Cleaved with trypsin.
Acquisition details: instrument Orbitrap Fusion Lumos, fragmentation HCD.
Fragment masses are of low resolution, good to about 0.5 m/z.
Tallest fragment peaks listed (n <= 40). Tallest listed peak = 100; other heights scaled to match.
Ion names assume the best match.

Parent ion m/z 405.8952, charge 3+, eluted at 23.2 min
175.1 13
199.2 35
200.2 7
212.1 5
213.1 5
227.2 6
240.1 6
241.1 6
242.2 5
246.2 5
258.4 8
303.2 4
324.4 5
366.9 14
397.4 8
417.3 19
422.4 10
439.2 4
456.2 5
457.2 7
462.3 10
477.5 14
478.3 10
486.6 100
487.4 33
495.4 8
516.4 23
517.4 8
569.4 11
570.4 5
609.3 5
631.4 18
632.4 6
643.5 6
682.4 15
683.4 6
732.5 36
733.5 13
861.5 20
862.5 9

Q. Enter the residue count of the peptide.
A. 10 residues in total.

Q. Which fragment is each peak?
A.
| m/z | ion |
|---|---|
| 175.1 | y1 |
| 303.2 | y2 |
| 417.3 | y3 |
| 516.4 | y4 |
| 631.4 | y5 |
| 732.5 | y6 |
| 366.9 | y6²⁺ |
| 861.5 | y7 |
| 495.4 | y8²⁺ |
| 227.2 | b2 |
| 457.2 | b8²⁺ |
| 422.4 | y7-H2O²⁺ |
| 682.4 | b6-H2O |
| 199.2 | a2 |
| 517.4 | y4 iso1 |
| 632.4 | y5 iso1 |
| 733.5 | y6 iso1 |
| 862.5 | y7 iso1 |

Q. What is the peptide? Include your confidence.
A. LIQETDVNKR 99%